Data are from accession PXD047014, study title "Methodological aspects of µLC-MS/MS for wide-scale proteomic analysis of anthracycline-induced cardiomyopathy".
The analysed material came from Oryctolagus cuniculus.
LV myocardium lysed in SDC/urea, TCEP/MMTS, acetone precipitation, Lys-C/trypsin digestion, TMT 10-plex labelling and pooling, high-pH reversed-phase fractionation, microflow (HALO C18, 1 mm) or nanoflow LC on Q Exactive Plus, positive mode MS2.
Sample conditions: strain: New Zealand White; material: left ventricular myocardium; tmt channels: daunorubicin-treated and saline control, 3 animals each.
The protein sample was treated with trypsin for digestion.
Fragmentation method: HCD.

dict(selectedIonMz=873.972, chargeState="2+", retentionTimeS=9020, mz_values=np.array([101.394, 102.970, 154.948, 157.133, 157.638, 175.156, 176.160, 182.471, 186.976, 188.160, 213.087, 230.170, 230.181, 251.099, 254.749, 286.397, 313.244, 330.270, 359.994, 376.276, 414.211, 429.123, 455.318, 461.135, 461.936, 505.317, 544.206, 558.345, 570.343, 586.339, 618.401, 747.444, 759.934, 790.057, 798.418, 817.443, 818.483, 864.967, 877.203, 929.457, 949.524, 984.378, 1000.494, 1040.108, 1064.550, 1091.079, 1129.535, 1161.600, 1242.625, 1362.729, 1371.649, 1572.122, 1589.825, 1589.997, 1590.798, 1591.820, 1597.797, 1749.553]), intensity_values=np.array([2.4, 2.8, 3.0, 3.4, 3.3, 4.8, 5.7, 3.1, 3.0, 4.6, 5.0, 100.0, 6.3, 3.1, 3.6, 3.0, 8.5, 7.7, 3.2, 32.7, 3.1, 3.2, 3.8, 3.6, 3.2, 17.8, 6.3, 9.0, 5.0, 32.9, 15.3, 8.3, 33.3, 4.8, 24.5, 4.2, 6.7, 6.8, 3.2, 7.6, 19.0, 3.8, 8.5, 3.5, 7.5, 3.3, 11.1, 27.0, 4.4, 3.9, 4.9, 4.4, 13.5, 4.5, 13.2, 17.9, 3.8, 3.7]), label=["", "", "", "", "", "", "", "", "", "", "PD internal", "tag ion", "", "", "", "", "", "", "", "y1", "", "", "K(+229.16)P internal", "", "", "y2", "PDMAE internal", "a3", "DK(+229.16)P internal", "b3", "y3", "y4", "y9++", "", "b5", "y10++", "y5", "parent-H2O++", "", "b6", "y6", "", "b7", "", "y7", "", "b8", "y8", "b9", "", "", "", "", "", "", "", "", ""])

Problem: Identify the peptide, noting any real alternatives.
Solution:
* (+42.01)-ADK(+229.16)PDMAEIEK(+229.16) - 99%